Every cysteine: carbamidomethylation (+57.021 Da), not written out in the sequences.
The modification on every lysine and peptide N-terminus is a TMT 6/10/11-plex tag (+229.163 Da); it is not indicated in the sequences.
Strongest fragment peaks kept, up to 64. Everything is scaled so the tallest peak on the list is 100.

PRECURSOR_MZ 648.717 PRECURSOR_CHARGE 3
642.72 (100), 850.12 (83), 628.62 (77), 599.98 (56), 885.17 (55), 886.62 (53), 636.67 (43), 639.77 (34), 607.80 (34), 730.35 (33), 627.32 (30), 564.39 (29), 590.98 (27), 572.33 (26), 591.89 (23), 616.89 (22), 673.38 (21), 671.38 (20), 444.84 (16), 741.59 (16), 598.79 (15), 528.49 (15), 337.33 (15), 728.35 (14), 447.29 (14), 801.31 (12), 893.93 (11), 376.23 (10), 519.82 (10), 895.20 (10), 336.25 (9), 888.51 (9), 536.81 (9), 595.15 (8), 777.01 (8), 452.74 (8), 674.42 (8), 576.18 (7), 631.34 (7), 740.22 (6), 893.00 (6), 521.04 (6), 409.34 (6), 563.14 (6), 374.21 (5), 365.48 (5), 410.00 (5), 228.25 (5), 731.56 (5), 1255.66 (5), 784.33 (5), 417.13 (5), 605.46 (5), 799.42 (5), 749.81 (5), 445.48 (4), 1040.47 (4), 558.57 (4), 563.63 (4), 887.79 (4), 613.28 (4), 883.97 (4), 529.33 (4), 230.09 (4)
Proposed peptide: unassigned

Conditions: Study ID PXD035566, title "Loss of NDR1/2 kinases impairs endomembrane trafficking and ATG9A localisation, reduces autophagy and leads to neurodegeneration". Sample: Mus musculus. Sample conditions: strain: C57BL/6J background; material: hippocampus; time: postnatal day 20; extract: total proteome (phospho-enrichment flow-through), high-pH reversed-phase fraction; tmt mix: 5 control and 5 Ndr1/2 double knockout hippocampi; fraction: high-pH fraction 4. Peptides were produced with trypsin as the protease. Spectra were acquired by CID fragmentation; the instrument was Orbitrap Eclipse. The fragment scans are low resolution (about ±0.5 m/z).